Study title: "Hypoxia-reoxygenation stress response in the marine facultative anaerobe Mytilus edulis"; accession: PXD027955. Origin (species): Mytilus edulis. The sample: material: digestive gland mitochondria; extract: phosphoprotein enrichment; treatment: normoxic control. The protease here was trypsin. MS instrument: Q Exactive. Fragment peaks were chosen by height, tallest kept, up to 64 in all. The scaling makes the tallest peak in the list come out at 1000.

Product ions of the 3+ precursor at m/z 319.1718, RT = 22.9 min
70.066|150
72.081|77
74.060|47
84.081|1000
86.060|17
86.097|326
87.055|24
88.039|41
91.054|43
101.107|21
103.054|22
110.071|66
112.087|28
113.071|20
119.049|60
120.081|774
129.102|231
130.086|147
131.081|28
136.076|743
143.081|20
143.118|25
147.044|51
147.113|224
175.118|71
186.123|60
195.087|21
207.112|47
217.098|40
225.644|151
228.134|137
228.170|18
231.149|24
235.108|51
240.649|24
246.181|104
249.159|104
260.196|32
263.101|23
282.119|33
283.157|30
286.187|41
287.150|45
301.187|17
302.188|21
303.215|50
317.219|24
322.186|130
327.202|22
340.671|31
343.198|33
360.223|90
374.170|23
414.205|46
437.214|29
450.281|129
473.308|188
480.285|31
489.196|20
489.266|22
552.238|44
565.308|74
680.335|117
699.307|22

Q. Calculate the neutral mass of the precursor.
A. 954.494 Da, found by subtracting 1.00728 from the m/z and multiplying the difference by 3.

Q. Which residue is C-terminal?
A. K (lysine).

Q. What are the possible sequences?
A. KFDDFRK (0.99)

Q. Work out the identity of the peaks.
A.
y1²⁺: 74.060
K-NH3 immonium: 84.081
D immonium: 88.039
a1: 101.107
R-NH3 immonium: 112.087
F immonium: 120.081
y1-H2O: 129.102
y1-NH3: 130.086
y1: 147.113
y3²⁺: 225.644
y4²⁺: 283.157
y2-NH3: 286.187
y2: 303.215
y5²⁺: 340.671
b3-NH3: 374.170
y6²⁺: 414.205
y3: 450.281
b4-NH3: 489.196
y4: 565.308
y5: 680.335

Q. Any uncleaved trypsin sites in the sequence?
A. 2 altogether: after K1 and R6.

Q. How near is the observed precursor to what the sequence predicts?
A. A theoretical m/z of 319.1714 puts the error at +1.3 ppm.